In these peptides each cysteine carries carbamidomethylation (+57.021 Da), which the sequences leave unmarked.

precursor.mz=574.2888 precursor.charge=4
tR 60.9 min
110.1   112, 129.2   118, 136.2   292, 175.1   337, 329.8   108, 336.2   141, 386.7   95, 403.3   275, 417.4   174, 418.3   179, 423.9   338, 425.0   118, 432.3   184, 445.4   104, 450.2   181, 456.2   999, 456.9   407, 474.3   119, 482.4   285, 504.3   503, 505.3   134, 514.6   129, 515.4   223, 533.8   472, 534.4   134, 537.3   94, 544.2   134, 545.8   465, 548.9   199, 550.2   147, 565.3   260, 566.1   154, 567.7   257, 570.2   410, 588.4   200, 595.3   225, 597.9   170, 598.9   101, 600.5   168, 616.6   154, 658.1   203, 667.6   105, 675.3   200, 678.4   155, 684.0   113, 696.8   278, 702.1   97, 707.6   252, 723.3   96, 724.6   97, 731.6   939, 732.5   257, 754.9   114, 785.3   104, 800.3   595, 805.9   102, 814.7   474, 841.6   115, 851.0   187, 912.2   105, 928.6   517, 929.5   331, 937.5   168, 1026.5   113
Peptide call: DRPLLTHFDRN(+0.98)GFGYTLDR
Certainty: 95%
Other possibilities: none close
Modifications: deamidation on N11
Formula: C102H152N30O31
Matched intensity: 45%
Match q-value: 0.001
Residues whose order the peaks leave open: D1-L4, R10-N11, G12-F13, L17-D18
Assigned peaks: 175.1 -> y1+ +R; 403.3 -> y3+ +LD; 504.3 -> y4+ +T; 667.6 -> y5+ +Y; 724.6 -> y6+ +G; 928.6 -> y8+ +GF; 600.5 -> y10++ +RN(+0.98); 658.1 -> y11++ +D; 731.6 -> y12++ +F; 800.3 -> y13++ +H; 533.8 -> y13+++; 482.4 -> b4+; 595.3 -> b5+ +L; 417.4 -> b7++ +TH; 684.0 -> b11++; 814.7 -> b14++ +GFG; 570.2 -> precursor-H2O++++; 110.1 -> immonium H; 136.2 -> immonium Y; 505.3 -> y4+ isotope; 929.5 -> y8+ isotope

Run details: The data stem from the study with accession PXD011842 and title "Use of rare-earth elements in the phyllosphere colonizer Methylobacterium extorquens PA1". The sample was sourced from Methylorubrum extorquens PA1. The protease used was trypsin. Recorded with HCD fragmentation (instrument: Orbitrap Fusion). Fragments were measured at unit resolution, so match them within 0.5 m/z.